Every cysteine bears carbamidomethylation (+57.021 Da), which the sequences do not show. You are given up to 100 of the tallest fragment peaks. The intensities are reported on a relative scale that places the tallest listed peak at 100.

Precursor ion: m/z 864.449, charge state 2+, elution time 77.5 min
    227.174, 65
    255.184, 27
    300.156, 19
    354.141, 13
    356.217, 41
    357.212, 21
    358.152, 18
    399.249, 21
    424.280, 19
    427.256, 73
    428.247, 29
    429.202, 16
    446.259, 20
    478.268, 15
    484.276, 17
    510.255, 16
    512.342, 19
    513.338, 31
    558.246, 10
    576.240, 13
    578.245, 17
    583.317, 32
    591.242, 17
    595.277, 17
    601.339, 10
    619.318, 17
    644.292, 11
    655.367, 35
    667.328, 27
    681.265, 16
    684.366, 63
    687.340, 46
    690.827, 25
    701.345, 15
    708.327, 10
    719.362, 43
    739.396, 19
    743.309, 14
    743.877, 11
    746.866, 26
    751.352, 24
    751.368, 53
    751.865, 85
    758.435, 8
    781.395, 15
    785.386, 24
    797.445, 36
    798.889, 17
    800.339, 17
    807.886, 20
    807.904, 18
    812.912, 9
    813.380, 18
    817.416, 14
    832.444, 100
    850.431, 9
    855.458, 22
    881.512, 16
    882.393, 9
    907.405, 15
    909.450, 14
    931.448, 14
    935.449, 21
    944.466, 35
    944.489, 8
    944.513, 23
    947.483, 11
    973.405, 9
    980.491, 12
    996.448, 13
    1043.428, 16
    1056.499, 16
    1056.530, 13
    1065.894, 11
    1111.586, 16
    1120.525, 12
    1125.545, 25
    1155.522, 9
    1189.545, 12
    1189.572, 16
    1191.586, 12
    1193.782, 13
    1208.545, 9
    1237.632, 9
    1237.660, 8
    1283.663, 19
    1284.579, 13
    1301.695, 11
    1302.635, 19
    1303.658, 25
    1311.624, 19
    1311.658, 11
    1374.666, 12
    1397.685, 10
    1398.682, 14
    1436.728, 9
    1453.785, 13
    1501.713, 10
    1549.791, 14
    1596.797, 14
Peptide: LLEALDEM[Oxidation]LTHDIAK - 99%
Elemental formula: C75H126N18O26S | Calculated monoisotopic mass: 1726.8811 Da | Intensity explained: 44% | Species: Homo sapiens | Observed mass: 1726.883 Da | Stretches of unproven order: L5-D6, I13-K15
What each peak is: 832.444 (precursor-CH4SO 2+), 751.865 (y13 2+ M+1), 427.256 (b4), 227.174 (b2), 684.366 (y6), 751.368 (y13 2+), 719.362 (y13-CH4SO 2+), 356.217 (b3), 797.445 (y7), 655.367 (b6), 583.317 (y5), 428.247 (y4-H2O), 667.328 (y6-NH3), 746.866 (b13-H2O 2+), 855.458 (precursor-H2O 2+), 446.259 (y4), 300.156 (internal ALD), 807.904 (y14 2+), 798.889 (y14-H2O 2+), 1056.499 (y9-NH3), 931.448 (b8), 1596.797 (y14-H2O), 1398.682 (b12 M+1), 354.141 (internal THD), 1397.685 (b12), 1501.713 (y13), 1237.632 (y11-CH4SO), 944.489 (y8)

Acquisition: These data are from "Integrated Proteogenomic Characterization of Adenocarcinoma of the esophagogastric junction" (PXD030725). Organism: Homo sapiens. Sample details: material: esophagogastric junction tissue. Proteins were cut into peptides with trypsin. MS used: autoflex.